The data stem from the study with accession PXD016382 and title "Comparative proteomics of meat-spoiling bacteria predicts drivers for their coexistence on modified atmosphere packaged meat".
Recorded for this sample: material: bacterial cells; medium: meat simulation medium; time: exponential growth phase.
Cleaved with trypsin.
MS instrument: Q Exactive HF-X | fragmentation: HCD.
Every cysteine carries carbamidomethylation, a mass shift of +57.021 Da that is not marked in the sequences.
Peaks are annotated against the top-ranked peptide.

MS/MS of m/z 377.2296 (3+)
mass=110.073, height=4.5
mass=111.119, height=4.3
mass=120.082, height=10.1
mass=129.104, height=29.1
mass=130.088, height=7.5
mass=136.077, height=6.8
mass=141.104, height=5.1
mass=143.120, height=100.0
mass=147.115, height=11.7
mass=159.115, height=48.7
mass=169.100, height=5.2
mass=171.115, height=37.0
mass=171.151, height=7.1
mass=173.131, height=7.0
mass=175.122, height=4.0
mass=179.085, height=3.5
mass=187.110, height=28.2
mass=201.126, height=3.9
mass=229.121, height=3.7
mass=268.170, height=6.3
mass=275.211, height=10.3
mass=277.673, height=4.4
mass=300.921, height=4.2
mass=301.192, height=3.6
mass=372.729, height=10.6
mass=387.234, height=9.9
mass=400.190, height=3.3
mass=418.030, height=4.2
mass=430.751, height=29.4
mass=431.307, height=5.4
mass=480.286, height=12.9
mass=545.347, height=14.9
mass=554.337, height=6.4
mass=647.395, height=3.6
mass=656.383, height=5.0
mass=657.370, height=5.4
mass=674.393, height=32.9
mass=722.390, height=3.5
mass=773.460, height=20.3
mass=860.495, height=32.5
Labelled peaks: 147.12 y1 +K; 275.21 y2 +K; 431.31 y4 +GV; 545.35 y5 +N; 674.39 y6 +E; 773.46 y7 +V; 387.23 y7++; 860.50 y8 +S; 430.75 y8++; 480.29 y9++ +V; 171.12 b2 +AV; 129.10 y1-H2O; 130.09 y1-NH3; 656.38 y6-H2O; 657.37 y6-NH3; 143.12 a2; 159.12 int. VS-CO; 169.10 int. VS-H2O; 187.11 int. VS; 201.13 int. VE-CO; 229.12 int. VE; 400.19 int. VENG
Best hit: AVVSVENGVKK - almost certain
Modifications: none | Molecular formula: C49H88N14O16 | Precursor error: +14.8 ppm | Intensity explained: 82% | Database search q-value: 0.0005 | From protein: CdaR family protein (RAK27_02350, A0AAW9K137) | Position in protein: 188-198 | Organism: Carnobacterium maltaromaticum | Measured neutral mass: 1128.667 Da